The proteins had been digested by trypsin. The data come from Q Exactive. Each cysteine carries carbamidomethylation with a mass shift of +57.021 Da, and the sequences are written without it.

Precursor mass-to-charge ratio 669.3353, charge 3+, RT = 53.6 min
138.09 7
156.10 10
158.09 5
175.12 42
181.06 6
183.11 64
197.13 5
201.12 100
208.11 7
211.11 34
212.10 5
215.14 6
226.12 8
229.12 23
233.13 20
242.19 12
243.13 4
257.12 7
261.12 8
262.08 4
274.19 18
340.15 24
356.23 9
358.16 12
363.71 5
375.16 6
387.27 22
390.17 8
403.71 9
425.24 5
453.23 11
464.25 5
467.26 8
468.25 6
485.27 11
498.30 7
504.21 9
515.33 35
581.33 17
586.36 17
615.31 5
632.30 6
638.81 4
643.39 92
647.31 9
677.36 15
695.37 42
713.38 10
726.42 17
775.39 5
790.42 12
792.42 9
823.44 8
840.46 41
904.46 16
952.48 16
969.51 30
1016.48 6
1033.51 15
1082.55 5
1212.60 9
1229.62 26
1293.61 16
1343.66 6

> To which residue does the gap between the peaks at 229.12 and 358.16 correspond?
The residue matching the gap of 129.04 is glutamate (E), residue mass 129.04.

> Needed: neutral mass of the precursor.
The value is 2004.984 Da, the product of (m/z − 1.00728) and 3.

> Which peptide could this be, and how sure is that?
1. EVELKNPYENM(ox)GAQLVR | 0.99

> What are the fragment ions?
y1-NH3 158.09
y1 175.12
a2 201.12
b2-H2O 211.11
int(NP) 212.10
int(EL-CO) 215.14
b2 229.12
int(PY-CO) 233.13
int(LK) 242.19
int(EL) 243.13
int(GAQ) 257.12
int(PY) 261.12
int(NM(ox)) 262.08
y2 274.19
b3-H2O 340.15
int(LKN) 356.23
b3 358.16
int(NPY) 375.16
y3 387.27
int(PYE) 390.17
b4-H2O 453.23
int(ELKN) 485.27
y4-NH3 498.30
int(NPYE) 504.21
y4 515.33
b5-H2O 581.33
y5 586.36
y11-CH4SO++ 615.31
y6 643.39
y11++ 647.31
b6-H2O 695.37
b6 713.38
y7-CH4SO 726.42
y7 790.42
b7-H2O 792.42
y8-CH4SO 840.46
y8 904.46
y9-CH4SO 969.51
y9-NH3 1016.48
y9 1033.51
y11-CH4SO 1229.62
y11 1293.61
y12-CH4SO 1343.66

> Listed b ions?
b2, b3 and b6.

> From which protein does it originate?
Chaperonin GroEL (groEL, A0A0K2G9S5), residues 58 to 74.

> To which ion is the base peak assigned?
That peak, m/z 201.12, is a2: the first 2 residues (EV), charge 1+, minus CO.

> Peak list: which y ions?
y1, y2, y3, y4, y5, y6, y7, y8, y9 and y11.